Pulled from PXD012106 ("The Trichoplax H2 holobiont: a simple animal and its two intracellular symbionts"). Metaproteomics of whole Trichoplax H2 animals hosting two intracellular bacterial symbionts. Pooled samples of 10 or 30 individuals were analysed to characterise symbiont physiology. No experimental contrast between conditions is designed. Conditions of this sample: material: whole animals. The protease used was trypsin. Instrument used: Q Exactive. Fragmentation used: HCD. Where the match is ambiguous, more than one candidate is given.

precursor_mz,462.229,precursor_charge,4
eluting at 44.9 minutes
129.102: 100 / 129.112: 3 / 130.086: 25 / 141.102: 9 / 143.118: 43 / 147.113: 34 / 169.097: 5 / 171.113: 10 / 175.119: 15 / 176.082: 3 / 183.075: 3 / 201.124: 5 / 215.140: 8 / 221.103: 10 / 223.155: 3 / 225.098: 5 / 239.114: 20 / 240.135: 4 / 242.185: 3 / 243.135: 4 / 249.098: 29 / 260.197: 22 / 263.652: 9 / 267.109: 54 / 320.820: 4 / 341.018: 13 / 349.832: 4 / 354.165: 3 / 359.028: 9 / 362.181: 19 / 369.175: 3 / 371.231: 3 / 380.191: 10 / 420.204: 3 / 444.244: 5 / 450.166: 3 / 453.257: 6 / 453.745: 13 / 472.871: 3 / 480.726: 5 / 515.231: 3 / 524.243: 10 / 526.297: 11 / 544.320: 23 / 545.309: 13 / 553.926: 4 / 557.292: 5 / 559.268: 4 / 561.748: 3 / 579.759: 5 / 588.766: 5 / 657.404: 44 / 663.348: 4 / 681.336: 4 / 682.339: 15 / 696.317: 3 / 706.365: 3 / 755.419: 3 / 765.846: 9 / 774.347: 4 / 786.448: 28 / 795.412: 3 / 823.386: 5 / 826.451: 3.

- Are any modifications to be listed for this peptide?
  Yes, the peptide has carbamidomethylation on C10.

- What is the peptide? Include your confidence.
  AVKEELESHC[Carbamidomethyl]HHEIK
Confidence in the match: 99%

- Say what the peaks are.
    147.113 y1
  260.197 y2
  526.297 y4
  263.652 y4(2+)
  823.386 y6
  480.726 y7(2+)
  320.820 y7(3+)
  524.243 y8(2+)
  349.832 y8(3+)
  588.766 y9(2+)
  774.347 y12(2+)
  559.268 y13(3+)
  171.113 b2
  557.292 b5
  129.102 y1-H2O
  130.086 y1-NH3
  242.185 y2-H2O
  371.231 y3-H2O
  579.759 y9-H2O(2+)
  141.102 b3-H2O(2+)
  143.118 a2
Likely co-fragmented peptide: HEIGAAAVR (2+, m/z 462.26): y1 175.119, b2 267.109, b3 380.191, y6 544.320, y7 657.404, y8 786.448